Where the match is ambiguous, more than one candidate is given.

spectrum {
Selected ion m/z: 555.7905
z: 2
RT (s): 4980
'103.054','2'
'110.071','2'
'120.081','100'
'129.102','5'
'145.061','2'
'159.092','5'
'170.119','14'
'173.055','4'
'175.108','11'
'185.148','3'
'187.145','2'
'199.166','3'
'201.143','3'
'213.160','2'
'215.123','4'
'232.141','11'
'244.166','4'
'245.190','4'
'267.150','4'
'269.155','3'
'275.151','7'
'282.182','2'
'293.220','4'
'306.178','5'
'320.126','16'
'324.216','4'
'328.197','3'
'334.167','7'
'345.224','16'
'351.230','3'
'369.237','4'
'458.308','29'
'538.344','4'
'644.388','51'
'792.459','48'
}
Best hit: DGFFWILGR
Confidence: almost certain, 99%
Monoisotopic mass: 1109.5658 Da
Precursor mass error: +0.6 ppm
Cleavages seen: 6 of 8
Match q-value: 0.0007
Observed mass: 1109.566 Da
Order taken from the database: D1-G2, G8-R9
Assignments:
| m/z | ion |
|---|---|
| 120.08 | immonium F |
| 145.06 | a2+ |
| 159.09 | immonium W |
| 173.06 | b2+ |
| 232.14 | y2+ |
| 320.13 | b3+ |
| 328.20 | y3-NH3+ |
| 345.22 | y3+ |
| 458.31 | y4+ |
| 644.39 | y5+ |

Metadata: Proteolysis: trypsin.